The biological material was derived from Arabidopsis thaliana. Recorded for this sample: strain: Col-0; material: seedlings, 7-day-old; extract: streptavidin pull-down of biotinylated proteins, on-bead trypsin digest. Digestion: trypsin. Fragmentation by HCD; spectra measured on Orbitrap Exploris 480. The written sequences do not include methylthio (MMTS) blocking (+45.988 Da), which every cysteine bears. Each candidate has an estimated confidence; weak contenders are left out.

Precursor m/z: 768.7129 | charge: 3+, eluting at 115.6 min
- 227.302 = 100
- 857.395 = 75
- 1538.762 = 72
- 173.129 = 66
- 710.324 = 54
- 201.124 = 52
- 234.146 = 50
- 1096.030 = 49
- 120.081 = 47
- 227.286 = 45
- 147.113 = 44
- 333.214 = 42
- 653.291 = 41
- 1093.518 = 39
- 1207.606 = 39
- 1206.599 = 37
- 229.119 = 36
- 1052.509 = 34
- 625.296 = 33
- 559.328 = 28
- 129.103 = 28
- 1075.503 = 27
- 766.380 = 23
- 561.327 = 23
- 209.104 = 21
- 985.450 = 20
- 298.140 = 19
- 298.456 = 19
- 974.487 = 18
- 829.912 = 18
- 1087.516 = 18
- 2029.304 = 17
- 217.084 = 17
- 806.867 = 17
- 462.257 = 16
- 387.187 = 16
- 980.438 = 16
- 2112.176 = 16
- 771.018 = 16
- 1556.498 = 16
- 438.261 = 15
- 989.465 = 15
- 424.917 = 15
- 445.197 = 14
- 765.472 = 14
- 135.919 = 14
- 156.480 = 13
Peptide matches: {"ISEEVAHPETLLQFCVEVSK": "firm"}
Mass error: -0.4 ppm
Explained intensity: 64%
Bond coverage: 13 of 19
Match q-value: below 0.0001
Neutral mass: 2303.117 Da
Fragment annotation: {"y7": 857.395, "y13": 1538.762, "a2": 173.129, "y6": 710.324, "b2": 201.124, "y2": 234.146, "y19++": 1096.030, "immonium F": 120.081, "y1": 147.113, "y3": 333.214, "b10": 1093.518, "b11 isotope": 1207.606, "b11": 1206.599, "internal EV": 229.119, "y18++": 1052.509, "y1-H2O": 129.103, "b10-H2O": 1075.503, "b7": 766.380, "y5": 561.327, "internal AH": 209.104, "y8": 985.450, "y19-NH3++": 1087.516, "internal SE": 217.084, "y4": 462.257, "internal SEEV": 445.197}